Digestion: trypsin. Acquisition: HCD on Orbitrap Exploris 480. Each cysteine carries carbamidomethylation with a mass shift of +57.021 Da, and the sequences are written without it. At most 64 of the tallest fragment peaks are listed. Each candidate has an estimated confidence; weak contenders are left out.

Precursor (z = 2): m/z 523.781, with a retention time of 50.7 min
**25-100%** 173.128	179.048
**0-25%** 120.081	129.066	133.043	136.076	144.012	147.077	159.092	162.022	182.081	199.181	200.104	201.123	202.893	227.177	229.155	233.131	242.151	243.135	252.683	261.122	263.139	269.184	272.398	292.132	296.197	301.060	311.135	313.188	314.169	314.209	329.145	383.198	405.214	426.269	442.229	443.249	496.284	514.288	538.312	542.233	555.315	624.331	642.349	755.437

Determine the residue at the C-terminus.
C (cysteine).

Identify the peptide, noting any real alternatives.
SLLEAQLLC 99%

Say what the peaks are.
179.048 (y1) | 292.132 (y2) | 405.214 (y3) | 201.123 (b2) | 314.209 (b3) | 443.249 (b4) | 514.288 (b5) | 642.349 (b6) | 755.437 (b7) | 296.197 (b3-H2O) | 496.284 (b5-H2O) | 624.331 (b6-H2O) | 173.128 (a2) | 199.181 (internal LL-CO) | 200.104 (internal AQ) | 227.177 (internal LL) | 242.151 (internal QL) | 243.135 (internal LE) | 311.135 (internal EAQ-H2O) | 313.188 (internal AQL) | 314.169 (internal LEA) | 329.145 (internal EAQ) | 426.269 (internal AQLL) | 442.229 (internal LEAQ) | 133.043 (imm. C(cam))

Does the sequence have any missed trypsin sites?
No missed sites.

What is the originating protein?
Cadherin-related family member 5 (CDHR5, Q9HBB8), residues 90 to 98.